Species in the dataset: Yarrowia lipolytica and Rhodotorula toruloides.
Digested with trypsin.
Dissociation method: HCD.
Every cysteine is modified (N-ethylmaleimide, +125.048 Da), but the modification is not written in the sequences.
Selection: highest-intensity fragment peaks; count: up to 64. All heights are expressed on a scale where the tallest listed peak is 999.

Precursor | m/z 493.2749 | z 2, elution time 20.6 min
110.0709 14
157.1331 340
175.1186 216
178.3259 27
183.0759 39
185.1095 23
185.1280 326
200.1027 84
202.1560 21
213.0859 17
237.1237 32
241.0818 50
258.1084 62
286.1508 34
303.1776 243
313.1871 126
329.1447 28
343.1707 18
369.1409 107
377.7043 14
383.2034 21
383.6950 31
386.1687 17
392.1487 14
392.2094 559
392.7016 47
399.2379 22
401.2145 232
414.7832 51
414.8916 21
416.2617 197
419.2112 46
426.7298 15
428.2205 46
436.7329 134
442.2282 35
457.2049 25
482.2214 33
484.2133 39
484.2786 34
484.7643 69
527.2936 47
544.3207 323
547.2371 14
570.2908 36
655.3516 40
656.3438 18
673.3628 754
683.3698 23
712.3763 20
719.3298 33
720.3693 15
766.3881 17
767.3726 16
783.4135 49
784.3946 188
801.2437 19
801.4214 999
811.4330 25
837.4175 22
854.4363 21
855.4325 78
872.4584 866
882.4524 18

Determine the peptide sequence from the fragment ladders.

Precursor at m/z 493.2749 and 2+, hence neutral mass 984.535 Da.

y ladder, read from the C-terminal end, beginning with water plus a proton (19.018):
y1 175.1186: +156.1008 = R
y2 303.1776: +128.0590 = Q
y3 416.2617: +113.0841 = L/I
y4 544.3207: +128.0590 = Q
y5 673.3628: +129.0421 = E
y6 801.4214: +128.0586 = Q
y7 872.4584: +71.0370 = A
Beyond the last y ion, up to the whole peptide (MH+): 113.08 = L/I

Reading from the N-terminal end, the b series starts at a proton (1.007):
b2 185.1280: +184.1207 = tentatively A + L/I, order unknown
b3 313.1871: +128.0591 = Q
b4 442.2282: +129.0411 = E
b5 570.2908: +128.0626 = Q
b6 683.3698: +113.0790 = L/I
b7 811.4330: +128.0632 = Q
Step from the last b ion to MH+ less water: 156.10 = R

The matching sequence is IAQEQLQR, which has a calculated mass of 984.535 Da. The masses do not tell L from I, so that choice is not read from the ladders.

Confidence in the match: 99%
Peak annotations: y6 (801.4214) | y7 (872.4584) | y5 (673.3628) | y6-H2O++ (392.2094) | a2 (157.1331) | b2 (185.1280) | y4 (544.3207) | y2 (303.1776) | y6++ (401.2145) | y1 (175.1186) | y3 (416.2617) | y6-NH3 (784.3946) | y7++ (436.7329) | b3 (313.1871) | internal AQ (200.1027) | y7-NH3 (855.4325) | prec-NH3++ (484.7643) | internal QE (258.1084) | y6-H2O (783.4135) | y6-NH3++ (392.7016) | y4-NH3 (527.2936) | y7-NH3++ (428.2205) | y5-H2O (655.3516) | b5 (570.2908) | b4 (442.2282) | y2-NH3 (286.1508) | internal AQE (329.1447) | internal AQEQ (457.2049) | b7 (811.4330) | b6 (683.3698) | y3-NH3 (399.2379) | internal QEQ (386.1687)